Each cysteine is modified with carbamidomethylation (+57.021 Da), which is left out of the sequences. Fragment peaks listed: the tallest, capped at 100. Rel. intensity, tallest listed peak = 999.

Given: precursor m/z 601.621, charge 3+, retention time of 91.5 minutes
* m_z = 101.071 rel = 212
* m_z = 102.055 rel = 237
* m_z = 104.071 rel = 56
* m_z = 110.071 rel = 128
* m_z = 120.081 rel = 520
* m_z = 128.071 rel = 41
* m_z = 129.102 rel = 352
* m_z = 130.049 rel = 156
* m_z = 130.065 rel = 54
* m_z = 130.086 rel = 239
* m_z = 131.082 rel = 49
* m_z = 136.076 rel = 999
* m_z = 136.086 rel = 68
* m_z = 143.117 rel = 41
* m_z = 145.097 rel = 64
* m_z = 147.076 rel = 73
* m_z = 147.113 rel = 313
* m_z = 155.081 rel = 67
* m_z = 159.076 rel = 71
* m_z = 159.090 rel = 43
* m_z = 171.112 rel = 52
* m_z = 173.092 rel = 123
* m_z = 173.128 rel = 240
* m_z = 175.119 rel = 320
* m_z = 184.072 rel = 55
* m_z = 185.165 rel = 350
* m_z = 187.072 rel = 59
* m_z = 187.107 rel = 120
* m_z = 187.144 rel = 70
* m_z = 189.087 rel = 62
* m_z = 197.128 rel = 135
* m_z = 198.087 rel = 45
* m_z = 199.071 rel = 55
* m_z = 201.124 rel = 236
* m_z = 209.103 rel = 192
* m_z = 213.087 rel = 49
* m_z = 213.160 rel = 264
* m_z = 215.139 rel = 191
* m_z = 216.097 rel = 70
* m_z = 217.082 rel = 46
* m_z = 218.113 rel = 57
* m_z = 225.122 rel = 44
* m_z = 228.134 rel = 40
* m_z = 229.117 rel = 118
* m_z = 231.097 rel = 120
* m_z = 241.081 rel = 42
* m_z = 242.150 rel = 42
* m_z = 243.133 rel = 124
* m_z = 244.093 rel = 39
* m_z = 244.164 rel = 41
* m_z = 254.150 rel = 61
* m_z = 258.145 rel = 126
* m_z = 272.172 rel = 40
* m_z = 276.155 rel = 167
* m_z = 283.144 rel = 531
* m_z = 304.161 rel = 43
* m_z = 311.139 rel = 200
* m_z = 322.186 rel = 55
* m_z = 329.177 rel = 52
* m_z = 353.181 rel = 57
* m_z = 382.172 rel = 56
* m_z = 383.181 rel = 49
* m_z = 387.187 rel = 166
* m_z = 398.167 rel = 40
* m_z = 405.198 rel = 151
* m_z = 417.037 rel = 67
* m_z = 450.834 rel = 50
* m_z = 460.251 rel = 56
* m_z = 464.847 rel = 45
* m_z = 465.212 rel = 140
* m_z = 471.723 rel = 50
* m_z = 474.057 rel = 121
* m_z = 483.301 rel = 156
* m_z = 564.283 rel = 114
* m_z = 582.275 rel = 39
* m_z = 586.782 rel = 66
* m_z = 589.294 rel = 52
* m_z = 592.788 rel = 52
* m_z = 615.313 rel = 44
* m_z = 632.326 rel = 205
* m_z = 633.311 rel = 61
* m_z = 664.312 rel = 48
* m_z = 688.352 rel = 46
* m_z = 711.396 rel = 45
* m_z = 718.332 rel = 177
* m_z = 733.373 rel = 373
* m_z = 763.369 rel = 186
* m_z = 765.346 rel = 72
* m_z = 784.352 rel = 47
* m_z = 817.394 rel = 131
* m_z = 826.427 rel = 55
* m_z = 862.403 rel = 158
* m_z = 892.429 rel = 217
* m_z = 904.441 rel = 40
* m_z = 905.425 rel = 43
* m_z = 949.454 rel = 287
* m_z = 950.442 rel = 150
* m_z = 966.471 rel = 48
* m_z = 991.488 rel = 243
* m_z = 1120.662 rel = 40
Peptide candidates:
* YFATVGGSASETNIEEK (confidence 0.99)
Molecular formula: C78H119N19O30
Backbone bonds with an ion: 8 of 16
Species: Homo sapiens
Assigned peaks: 102.055: imm(E), 120.081: imm(F), 129.102: y1-18, 130.086: y1-17, 136.076: imm(Y), 147.113: y1, 198.087: int GSA-18, 216.097: int GSA, 258.145: y2-18, 276.155: y2, 283.144: a2, 311.139: b2, 382.172: b3, 387.187: y3-18, 405.198: y3, 465.212: b4-18, 564.283: b5-18, 632.326: y5, 733.373: y6, 949.454: y8

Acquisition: The biological source of the sample is Homo sapiens. Conditions of this sample: material: colorectal tissue, microdissected cells (FFPE); clinical group: adenoma. Digestion: trypsin. Ions fragmented via HCD.